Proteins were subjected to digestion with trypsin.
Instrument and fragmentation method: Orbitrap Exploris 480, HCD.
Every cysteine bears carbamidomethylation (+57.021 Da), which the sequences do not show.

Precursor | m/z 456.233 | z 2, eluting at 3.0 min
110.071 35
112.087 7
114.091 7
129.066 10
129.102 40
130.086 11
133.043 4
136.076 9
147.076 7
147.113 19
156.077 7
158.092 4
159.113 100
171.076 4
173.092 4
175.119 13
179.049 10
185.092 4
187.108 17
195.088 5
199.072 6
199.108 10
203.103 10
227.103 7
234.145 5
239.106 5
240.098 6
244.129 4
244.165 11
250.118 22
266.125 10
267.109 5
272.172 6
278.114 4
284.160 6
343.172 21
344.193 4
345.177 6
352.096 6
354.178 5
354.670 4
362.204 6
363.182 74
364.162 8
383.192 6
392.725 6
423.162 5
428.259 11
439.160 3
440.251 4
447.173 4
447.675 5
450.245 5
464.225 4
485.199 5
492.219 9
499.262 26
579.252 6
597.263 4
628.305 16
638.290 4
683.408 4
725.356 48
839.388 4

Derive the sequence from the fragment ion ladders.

The precursor, m/z 456.233 with charge state 2+, has neutral mass 910.451 Da.

Here is the y series, read from the C-terminus and starting from water plus a proton (19.018):
y1 147.113: +128.095 = K
y2 234.145: +87.032 = S
y3 362.204: +128.059 = Q
y4 499.262: +137.058 = H
y5 628.305: +129.043 = E
y6 725.356: +97.051 = P
Step from the final y ion to the whole peptide (MH+): 186.10 = a gap that fits S + V (order open)

The b ladder begins at 1.007 (a proton) and is read from the N-terminus:
b2 187.108: +186.101 = a gap that fits S + V (order open)
b3 284.160: +97.052 = P

Combined: [186.101 Da]PEHQSK. These steps give only the mass of each gap.

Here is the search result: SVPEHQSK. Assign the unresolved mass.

Gap 186.101 -> SV (186.100)
Whole peptide: calculated 910.451 Da, measured 910.451.

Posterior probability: 99%
Peak assignments: [(110.071, "immonium H"), (129.102, "y1-H2O"), (130.086, "y1-NH3"), (147.113, "y1"), (159.113, "a2"), (187.108, "b2"), (199.108, "PE-CO internal"), (227.103, "PE internal"), (234.145, "y2"), (266.125, "HQ internal"), (267.109, "EH internal"), (284.160, "b3"), (344.193, "y3-H2O"), (345.177, "y3-NH3"), (354.178, "y6-H2O++"), (354.670, "y6-NH3++"), (362.204, "y3"), (363.182, "y6++"), (364.162, "PEH internal"), (492.219, "PEHQ internal"), (499.262, "y4"), (579.252, "PEHQS internal"), (628.305, "y5"), (725.356, "y6")]